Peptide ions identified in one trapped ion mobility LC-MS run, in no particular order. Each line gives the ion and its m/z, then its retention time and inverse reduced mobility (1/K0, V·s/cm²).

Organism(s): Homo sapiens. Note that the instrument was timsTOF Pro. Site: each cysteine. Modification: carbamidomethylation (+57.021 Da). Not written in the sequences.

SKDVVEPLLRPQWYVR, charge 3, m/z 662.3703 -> 1/K0 0.942, RT 62.6 min
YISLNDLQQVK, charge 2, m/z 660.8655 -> 1/K0 0.973, RT 59.5 min
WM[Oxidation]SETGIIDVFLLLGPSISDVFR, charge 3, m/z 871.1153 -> 1/K0 0.989, RT 114.5 min
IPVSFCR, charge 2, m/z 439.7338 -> 1/K0 0.788, RT 40.0 min
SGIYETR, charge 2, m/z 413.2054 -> 1/K0 0.784, RT 19.0 min
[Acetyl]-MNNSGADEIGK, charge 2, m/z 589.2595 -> 1/K0 0.879, RT 38.2 min
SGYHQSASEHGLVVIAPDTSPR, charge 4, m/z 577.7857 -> 1/K0 0.874, RT 41.6 min
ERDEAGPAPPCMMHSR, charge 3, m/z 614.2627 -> 1/K0 0.812, RT 28.1 min
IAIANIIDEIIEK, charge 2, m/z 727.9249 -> 1/K0 0.987, RT 104.1 min
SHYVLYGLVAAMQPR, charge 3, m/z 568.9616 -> 1/K0 0.852, RT 74.1 min
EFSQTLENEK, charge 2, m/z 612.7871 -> 1/K0 0.908, RT 32.2 min
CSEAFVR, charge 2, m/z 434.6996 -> 1/K0 0.779, RT 23.0 min
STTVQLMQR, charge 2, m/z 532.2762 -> 1/K0 0.844, RT 33.5 min
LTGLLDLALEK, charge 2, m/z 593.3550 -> 1/K0 0.922, RT 80.0 min
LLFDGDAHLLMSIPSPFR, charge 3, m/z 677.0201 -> 1/K0 0.865, RT 101.2 min
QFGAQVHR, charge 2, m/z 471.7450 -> 1/K0 0.816, RT 17.0 min
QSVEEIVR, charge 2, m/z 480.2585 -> 1/K0 0.830, RT 33.4 min
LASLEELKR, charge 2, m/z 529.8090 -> 1/K0 0.880, RT 35.4 min
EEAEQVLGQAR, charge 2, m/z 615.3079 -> 1/K0 0.894, RT 35.0 min
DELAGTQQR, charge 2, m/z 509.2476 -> 1/K0 0.832, RT 18.1 min
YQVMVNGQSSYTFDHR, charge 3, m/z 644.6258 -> 1/K0 0.894, RT 46.4 min
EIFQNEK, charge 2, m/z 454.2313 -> 1/K0 0.807, RT 23.0 min
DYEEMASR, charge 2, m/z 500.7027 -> 1/K0 0.821, RT 27.4 min
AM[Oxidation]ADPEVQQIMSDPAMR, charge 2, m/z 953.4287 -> 1/K0 1.115, RT 60.7 min
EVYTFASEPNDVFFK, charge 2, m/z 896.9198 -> 1/K0 1.098, RT 76.9 min
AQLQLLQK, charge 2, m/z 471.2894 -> 1/K0 0.829, RT 40.9 min
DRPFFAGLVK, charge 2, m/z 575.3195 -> 1/K0 0.904, RT 59.4 min
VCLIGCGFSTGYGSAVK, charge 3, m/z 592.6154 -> 1/K0 0.863, RT 64.0 min
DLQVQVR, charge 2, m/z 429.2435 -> 1/K0 0.805, RT 34.4 min
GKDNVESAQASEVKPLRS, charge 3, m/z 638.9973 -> 1/K0 0.905, RT 26.9 min
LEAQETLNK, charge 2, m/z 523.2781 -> 1/K0 0.871, RT 25.3 min
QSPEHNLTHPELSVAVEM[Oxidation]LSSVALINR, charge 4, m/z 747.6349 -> 1/K0 0.874, RT 81.2 min
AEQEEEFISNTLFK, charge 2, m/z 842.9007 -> 1/K0 1.054, RT 72.6 min
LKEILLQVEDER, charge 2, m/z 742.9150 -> 1/K0 1.037, RT 53.2 min
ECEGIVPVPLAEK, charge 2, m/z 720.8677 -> 1/K0 0.981, RT 62.0 min
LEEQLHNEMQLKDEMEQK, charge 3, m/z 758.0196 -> 1/K0 0.970, RT 44.5 min
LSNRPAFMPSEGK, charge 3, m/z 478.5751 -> 1/K0 0.763, RT 34.7 min
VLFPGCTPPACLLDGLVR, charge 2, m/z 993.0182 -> 1/K0 1.165, RT 98.1 min
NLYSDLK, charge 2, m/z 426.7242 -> 1/K0 0.788, RT 36.4 min
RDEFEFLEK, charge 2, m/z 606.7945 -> 1/K0 0.906, RT 49.9 min
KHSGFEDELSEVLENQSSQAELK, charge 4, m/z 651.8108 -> 1/K0 0.871, RT 68.9 min
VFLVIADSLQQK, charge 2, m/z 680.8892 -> 1/K0 0.985, RT 72.1 min
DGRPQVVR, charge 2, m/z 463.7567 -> 1/K0 0.811, RT 13.9 min
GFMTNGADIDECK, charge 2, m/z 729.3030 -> 1/K0 0.996, RT 43.8 min
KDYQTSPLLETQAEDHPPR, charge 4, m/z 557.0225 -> 1/K0 0.812, RT 38.8 min
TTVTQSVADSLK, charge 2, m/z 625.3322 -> 1/K0 0.963, RT 43.7 min
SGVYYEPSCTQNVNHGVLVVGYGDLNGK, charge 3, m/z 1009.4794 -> 1/K0 1.022, RT 64.7 min
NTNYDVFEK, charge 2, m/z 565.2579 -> 1/K0 0.874, RT 40.2 min
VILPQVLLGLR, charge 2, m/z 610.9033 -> 1/K0 0.909, RT 91.7 min
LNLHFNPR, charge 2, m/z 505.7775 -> 1/K0 0.853, RT 38.2 min
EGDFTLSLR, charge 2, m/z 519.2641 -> 1/K0 0.847, RT 56.3 min
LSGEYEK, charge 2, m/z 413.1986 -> 1/K0 0.770, RT 12.1 min
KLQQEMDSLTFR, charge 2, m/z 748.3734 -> 1/K0 1.012, RT 47.2 min
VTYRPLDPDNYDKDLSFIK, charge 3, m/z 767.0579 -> 1/K0 0.986, RT 69.3 min
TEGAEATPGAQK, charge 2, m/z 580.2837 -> 1/K0 0.845, RT 13.8 min
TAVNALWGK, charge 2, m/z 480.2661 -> 1/K0 0.803, RT 44.8 min
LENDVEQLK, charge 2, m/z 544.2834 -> 1/K0 0.904, RT 33.4 min
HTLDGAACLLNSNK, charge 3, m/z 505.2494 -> 1/K0 0.861, RT 41.8 min
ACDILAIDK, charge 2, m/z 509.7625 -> 1/K0 0.848, RT 47.2 min
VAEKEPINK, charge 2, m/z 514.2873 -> 1/K0 0.835, RT 12.5 min
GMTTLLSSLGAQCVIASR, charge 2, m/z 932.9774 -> 1/K0 1.126, RT 82.6 min
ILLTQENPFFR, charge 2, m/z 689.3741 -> 1/K0 0.982, RT 76.3 min
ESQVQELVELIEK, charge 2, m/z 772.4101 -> 1/K0 1.017, RT 91.8 min
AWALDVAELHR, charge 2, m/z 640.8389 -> 1/K0 0.974, RT 59.6 min
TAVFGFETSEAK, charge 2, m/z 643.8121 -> 1/K0 0.949, RT 53.2 min